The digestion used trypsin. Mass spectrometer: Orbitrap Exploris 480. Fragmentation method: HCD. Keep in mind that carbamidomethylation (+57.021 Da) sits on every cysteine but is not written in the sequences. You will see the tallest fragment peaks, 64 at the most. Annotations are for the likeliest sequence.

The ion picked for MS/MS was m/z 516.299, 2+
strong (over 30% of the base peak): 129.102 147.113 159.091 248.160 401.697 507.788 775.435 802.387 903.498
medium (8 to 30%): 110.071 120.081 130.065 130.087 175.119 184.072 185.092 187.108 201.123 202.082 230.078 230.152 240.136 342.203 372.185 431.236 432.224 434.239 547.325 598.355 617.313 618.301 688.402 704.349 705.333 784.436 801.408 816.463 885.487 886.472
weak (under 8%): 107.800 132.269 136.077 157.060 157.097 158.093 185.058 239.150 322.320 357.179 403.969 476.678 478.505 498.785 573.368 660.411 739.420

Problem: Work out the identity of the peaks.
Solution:
y1 147.113
y2 248.160
y3 434.239
y4 547.325
y5 660.411
y6 775.435
y7 903.498
b3 372.185
b5 598.355
b6 784.436
b7 885.487
y1-H2O 129.102
y1-NH3 130.087
y2-H2O 230.152
y7-NH3 886.472
b2-H2O 239.150
b2-NH3 240.136
precursor-NH3++ 507.788
internal DIL 342.203
internal QDI 357.179
imm(W) 159.091

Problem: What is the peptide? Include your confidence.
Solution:
  KQDILWTK (99%)

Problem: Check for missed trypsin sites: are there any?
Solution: Missed after K1; count 1.